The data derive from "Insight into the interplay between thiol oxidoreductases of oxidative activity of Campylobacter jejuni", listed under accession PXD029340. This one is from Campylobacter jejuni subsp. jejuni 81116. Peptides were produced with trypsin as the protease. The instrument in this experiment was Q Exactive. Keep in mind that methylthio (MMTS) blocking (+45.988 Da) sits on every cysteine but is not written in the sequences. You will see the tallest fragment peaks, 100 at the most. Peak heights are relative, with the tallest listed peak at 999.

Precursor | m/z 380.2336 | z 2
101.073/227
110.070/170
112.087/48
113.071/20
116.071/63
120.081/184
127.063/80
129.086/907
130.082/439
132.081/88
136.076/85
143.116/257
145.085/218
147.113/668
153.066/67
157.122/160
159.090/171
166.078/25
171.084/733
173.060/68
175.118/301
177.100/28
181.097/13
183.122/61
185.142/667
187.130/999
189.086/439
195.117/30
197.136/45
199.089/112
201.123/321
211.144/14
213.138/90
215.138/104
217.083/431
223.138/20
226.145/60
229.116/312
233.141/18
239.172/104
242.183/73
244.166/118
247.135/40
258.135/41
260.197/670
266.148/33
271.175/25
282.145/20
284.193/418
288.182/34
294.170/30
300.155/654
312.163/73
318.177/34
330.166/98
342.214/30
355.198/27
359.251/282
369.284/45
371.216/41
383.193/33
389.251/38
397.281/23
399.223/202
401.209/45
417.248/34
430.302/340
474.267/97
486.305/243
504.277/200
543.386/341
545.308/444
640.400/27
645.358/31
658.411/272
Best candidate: TDLAVIK (99%)
Precursor mass error: -1.5 ppm | Backbone bonds with an ion: 5 of 6 | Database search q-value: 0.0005 | Order taken from the database: A4-V5
Matched peaks: y1 at 147.113; a2 at 189.086; b2 at 217.083; y2 at 260.197; internal-DLA at 300.155; b3 at 330.166; b4-H2O at 383.193; internal-LAVI at 397.281; internal-DLAV at 399.223; y4 at 430.302; y5 at 543.386; y6-H2O at 640.400; y6 at 658.411